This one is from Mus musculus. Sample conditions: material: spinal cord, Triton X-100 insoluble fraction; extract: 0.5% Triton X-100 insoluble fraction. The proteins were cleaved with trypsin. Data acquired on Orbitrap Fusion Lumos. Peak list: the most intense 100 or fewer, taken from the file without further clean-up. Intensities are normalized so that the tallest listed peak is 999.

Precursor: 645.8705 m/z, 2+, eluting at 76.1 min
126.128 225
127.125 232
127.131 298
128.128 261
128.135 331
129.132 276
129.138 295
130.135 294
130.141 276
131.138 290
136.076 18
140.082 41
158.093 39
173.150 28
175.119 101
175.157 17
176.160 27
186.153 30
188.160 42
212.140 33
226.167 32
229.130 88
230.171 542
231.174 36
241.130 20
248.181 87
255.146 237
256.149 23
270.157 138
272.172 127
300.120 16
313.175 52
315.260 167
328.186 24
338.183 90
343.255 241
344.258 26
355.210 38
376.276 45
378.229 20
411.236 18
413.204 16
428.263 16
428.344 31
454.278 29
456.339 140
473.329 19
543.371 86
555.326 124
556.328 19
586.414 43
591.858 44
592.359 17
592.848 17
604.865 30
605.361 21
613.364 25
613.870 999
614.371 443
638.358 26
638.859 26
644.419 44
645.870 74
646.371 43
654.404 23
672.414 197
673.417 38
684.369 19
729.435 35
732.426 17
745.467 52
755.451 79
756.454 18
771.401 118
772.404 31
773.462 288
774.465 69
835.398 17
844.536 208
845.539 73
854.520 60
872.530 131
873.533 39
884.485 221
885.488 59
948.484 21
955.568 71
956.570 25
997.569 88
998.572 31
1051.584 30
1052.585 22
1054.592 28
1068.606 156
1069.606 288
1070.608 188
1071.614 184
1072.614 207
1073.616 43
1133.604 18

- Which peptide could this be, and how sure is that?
  [TMT6plex]-LLSETVM[Oxidation]PR
Estimated probability: 99%
Not ruled out: none found

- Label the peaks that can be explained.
  reporter	126.128
reporter	127.125
reporter	127.131
reporter	128.128
reporter	128.135
reporter	129.132
reporter	129.138
reporter	130.135
reporter	130.141
reporter	131.138
y1-NH3	158.093
y1	175.119
tag ion	230.171
tag ion isotope	231.174
y2-NH3	255.146
y2-NH3 isotope	256.149
y2	272.172
a1	315.260
b1	343.255
b1 isotope	344.258
y3-CH4SO	355.210
a2	428.344
y4-CH4SO	454.278
b2	456.339
b3	543.371
y5-CH4SO	555.326
y5-CH4SO isotope	556.328
precursor-CH4SO++	613.870
precursor-CH4SO++ isotope	614.371
a4	644.419
precursor++	645.870
precursor++ isotope	646.371
b4-H2O	654.404
b4	672.414
b4 isotope	673.417
y6-CH4SO	684.369
a5	745.467
b5-H2O	755.451
b5-H2O isotope	756.454
y7-CH4SO	771.401
y7-CH4SO isotope	772.404
b5	773.462
b5 isotope	774.465
y7	835.398
a6	844.536
a6 isotope	845.539
b6-H2O	854.520
b6	872.530
b6 isotope	873.533
y8-CH4SO	884.485
y8-CH4SO isotope	885.488
y8	948.484
b7-CH4SO	955.568
b7-CH4SO isotope	956.570

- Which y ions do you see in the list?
  y1, y2, y7 and y8.

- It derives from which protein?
  Catenin alpha-2 (Ctnna2, Q61301), residues 576 to 584.